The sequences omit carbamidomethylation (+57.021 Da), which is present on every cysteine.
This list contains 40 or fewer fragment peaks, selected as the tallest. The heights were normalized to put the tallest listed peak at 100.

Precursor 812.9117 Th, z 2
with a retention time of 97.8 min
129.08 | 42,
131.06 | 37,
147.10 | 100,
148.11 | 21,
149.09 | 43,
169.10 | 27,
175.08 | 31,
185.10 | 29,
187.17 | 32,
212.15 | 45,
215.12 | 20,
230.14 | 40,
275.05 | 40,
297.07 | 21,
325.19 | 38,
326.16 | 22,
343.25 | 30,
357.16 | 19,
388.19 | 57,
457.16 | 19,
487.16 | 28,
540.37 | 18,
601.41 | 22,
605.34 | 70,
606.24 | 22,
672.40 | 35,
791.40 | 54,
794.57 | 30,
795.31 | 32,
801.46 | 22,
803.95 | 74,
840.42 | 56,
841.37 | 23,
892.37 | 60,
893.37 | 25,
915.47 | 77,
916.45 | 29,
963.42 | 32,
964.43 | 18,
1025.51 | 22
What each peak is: 803.95 [precursor-H2O++]; 605.34 [y5+]; 892.37 [y7+]; 791.40 [y6+]; 212.15 [b2-H2O+]; 230.14 [b2+]; 325.19 [b3-H2O+]; 963.42 [y8+]; 175.08 [y1+]; 343.25 [b3+]; 893.37 [y7+ isotope]; 606.24 [y5+ isotope]; 457.16 [b4-NH3+]; 964.43 [y8+ isotope]
Leading candidate: QTIMTSATWPYAVR - firm
Modifications: none | Calculated mass: 1623.8079 Da | Error: +0.6 ppm | Bond coverage: 7 of 13 | Protein match: RNA helicase (Ddx43, D3Z6P9) | Neutral mass: 1623.809 Da | Order not fixed by the main ion series: Q1-T2, M4-S6, P10-V13

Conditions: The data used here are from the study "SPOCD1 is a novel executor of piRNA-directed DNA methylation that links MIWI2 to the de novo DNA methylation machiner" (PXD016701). Source species: Mus musculus. The study asks how the piRNA-guided protein MIWI2 directs de novo DNA methylation of young transposable elements in male foetal germ cells. Anti-HA affinity purifications from foetal testes of mice carrying HA-tagged SPOCD1 were compared with the same purification from wild-type testes to find SPOCD1-associated proteins, with lysates treated with benzonase. Proteins were proteolysed with trypsin. Mass spectrometer: Orbitrap Fusion Lumos. Fragmentation method: HCD. Fragment masses are of low resolution, good to about 0.5 m/z.